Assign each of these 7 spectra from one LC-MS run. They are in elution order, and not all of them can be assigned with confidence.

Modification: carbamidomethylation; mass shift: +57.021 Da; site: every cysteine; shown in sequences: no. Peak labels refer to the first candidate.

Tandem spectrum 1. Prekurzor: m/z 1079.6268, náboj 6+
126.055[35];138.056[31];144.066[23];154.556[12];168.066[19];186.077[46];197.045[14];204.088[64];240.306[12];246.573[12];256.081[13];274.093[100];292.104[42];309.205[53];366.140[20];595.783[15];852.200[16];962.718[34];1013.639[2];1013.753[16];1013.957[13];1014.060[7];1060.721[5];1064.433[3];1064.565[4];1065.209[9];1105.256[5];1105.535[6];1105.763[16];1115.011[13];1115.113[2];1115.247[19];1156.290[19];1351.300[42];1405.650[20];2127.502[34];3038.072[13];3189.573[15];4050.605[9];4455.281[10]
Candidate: no confident match

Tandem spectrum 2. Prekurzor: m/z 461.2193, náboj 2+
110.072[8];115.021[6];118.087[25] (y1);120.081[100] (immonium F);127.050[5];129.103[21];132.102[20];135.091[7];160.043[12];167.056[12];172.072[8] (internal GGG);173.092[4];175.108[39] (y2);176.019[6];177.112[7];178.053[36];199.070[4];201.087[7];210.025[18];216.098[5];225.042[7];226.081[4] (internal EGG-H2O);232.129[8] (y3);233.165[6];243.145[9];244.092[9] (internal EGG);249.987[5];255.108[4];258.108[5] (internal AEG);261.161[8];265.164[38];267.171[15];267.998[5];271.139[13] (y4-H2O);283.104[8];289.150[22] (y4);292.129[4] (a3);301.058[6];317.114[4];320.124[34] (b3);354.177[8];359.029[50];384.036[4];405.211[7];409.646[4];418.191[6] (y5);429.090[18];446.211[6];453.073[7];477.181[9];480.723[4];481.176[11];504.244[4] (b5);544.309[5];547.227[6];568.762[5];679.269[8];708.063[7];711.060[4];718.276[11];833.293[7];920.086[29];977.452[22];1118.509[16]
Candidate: GDFLAEGGGV (95%)
Chemical formula: C40H60N10O15; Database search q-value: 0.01

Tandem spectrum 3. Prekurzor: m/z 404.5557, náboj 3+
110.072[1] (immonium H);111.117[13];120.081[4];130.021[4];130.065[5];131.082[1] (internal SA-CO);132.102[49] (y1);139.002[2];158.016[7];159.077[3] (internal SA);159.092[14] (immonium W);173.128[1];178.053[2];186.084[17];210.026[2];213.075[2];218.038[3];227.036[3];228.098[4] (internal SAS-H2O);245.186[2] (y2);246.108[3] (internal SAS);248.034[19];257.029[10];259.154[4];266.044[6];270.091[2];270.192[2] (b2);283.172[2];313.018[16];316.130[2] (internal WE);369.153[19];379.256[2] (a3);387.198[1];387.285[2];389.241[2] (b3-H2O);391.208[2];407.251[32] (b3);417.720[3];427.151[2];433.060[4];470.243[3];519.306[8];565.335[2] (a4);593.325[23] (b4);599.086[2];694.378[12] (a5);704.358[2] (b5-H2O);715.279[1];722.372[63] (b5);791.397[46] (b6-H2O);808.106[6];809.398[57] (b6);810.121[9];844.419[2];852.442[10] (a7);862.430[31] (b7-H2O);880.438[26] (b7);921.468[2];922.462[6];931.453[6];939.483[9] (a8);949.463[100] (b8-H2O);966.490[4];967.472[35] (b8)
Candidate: RIHWESASLL (98%)
Chemical formula: C55H86N16O15; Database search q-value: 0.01

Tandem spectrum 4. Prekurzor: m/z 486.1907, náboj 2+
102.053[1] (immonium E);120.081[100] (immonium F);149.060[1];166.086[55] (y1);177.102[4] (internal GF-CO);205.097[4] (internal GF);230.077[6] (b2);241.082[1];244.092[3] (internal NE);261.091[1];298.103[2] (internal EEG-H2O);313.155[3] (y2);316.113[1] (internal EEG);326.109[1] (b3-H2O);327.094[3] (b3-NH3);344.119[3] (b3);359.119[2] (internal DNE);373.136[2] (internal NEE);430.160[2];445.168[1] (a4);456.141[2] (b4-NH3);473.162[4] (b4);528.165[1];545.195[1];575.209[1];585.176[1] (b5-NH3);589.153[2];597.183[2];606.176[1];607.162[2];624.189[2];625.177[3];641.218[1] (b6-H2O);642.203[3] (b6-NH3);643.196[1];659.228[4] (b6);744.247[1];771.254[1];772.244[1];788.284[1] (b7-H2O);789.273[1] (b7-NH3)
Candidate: NDNEEGFF (85%)
Chemical formula: C42H54N10O17; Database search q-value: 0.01

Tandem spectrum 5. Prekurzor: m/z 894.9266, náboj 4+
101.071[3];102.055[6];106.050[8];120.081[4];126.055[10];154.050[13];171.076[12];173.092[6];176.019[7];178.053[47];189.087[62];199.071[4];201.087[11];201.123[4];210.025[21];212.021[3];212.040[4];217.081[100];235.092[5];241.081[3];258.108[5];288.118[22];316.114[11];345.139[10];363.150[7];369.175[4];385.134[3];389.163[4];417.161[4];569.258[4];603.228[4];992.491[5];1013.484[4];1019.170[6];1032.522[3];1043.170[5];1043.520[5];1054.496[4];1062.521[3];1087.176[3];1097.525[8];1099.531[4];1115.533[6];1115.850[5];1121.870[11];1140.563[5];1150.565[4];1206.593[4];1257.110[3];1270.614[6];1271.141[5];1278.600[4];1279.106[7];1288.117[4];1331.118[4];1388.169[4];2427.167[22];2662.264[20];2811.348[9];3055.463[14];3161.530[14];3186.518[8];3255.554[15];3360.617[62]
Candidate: no peptide assigned

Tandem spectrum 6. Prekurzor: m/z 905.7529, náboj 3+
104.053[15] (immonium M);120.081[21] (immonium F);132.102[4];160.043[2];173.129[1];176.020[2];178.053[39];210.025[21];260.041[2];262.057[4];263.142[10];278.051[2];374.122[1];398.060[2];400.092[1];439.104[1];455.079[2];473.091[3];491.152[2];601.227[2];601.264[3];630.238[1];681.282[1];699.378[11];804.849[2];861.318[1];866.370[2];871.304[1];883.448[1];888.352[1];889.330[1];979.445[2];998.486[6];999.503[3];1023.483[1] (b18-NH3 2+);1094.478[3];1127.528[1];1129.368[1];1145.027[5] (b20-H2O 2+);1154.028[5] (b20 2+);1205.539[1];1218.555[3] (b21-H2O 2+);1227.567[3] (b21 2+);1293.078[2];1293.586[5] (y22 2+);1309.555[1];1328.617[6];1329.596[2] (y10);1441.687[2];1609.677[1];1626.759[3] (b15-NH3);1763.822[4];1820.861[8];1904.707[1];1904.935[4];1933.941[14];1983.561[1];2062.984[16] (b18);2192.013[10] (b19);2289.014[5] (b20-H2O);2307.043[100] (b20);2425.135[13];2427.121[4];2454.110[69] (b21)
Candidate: EVANARMNADNISTRKYQEDFEN (90%)
Chemical formula: C112H175N35O42S; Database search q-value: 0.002

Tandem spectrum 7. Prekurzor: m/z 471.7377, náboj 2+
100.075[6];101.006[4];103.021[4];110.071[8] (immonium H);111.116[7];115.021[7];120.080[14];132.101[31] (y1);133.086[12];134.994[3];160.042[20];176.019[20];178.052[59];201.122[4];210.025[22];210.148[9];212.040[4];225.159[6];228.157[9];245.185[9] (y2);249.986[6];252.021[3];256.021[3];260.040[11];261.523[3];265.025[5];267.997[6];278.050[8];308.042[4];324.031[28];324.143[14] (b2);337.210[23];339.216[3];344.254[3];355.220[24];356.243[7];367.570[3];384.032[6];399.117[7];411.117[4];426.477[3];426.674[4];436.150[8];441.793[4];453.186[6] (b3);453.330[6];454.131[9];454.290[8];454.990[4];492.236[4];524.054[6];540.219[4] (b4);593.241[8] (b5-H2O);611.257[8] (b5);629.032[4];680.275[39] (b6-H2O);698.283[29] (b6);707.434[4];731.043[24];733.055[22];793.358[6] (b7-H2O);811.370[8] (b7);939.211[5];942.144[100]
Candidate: HWESASLL (95%)
Chemical formula: C43H63N11O13; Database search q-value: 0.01

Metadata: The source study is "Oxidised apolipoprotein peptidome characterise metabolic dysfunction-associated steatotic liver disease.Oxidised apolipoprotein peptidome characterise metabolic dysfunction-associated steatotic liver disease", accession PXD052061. The sample material stems from Homo sapiens. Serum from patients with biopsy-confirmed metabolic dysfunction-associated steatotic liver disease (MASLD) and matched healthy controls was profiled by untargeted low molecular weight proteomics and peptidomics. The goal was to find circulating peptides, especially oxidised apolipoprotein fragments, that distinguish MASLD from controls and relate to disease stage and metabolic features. Sample conditions: material: serum. Measurement was carried out with no protease digestion. For these measurements the instrument was Q Exactive.